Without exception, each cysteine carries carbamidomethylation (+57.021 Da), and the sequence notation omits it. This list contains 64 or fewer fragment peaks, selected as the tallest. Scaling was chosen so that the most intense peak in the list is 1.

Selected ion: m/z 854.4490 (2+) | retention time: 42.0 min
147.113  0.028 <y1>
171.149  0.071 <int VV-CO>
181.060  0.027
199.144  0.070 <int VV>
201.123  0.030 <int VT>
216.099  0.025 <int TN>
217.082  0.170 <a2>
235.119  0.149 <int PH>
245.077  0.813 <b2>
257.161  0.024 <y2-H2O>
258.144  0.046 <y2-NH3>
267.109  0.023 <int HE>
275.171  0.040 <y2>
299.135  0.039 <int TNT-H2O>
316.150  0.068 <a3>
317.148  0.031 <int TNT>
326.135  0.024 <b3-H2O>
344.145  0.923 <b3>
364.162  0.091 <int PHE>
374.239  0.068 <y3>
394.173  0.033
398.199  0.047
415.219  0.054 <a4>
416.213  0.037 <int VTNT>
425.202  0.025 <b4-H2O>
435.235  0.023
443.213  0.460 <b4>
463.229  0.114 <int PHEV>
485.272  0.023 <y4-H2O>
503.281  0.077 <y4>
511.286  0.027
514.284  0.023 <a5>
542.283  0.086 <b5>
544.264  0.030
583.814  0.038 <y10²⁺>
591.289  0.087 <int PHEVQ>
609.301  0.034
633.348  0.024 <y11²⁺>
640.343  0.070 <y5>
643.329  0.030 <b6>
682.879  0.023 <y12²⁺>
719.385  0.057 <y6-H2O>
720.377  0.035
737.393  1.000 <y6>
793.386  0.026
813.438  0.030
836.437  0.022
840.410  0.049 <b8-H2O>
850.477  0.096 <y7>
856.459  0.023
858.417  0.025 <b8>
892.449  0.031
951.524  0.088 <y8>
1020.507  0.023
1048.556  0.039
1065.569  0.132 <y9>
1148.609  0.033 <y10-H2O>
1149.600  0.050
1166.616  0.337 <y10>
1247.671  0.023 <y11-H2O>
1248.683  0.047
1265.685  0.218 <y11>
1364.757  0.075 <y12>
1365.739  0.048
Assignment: DEVVVTNTIPHEVQK
Certainty: 99%
Monoisotopic mass: 1706.8839 Da | Precursor error: -0.3 ppm | Bond coverage: 13 of 14 | Organism: Homo sapiens | Precursor neutral mass: 1706.883 Da | Stretches of unproven order: D1-E2

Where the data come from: The sample derives from Homo sapiens. Fragmentation method: HCD.